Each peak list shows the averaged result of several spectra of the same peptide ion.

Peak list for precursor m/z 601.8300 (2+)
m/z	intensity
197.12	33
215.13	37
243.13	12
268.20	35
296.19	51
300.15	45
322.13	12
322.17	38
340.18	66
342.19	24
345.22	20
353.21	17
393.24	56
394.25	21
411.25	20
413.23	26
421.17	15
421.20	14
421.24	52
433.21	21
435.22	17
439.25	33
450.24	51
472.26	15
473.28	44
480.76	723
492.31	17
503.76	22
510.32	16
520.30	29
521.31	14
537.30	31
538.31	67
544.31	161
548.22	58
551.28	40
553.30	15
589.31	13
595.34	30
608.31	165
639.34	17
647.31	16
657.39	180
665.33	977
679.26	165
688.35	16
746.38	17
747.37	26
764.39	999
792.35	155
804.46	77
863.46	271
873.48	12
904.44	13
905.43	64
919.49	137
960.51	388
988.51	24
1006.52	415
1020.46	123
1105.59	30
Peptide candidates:
#1 ELPVVGGTGAFR, 99%
PTMs: none
Explained intensity: 67%
Cleavages seen: 8 of 11
Stretches of unproven order: G9-R12
Identified fragments: 197.12 is internal PV, 215.13 is a2, 243.13 is b2, 296.19 is internal PVV, 322.17 is b3-H2O, 340.18 is b3, 353.21 is internal PVVG, 411.25 is a4, 421.24 is b4-H2O, 439.25 is b4, 450.24 is y4, 480.76 is y10++, 510.32 is a5, 520.30 is b5-H2O, 521.31 is b5-H2O iso1, 537.30 is y11++, 538.31 is b5, 551.28 is y5, 595.34 is b6, 608.31 is y6, 647.31 is y7-H2O, 665.33 is y7, 746.38 is y8-H2O, 747.37 is y8-NH3, 764.39 is y8, 863.46 is y9, 960.51 is y10

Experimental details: Sample origin: Zea mays. Fragmentation: CID.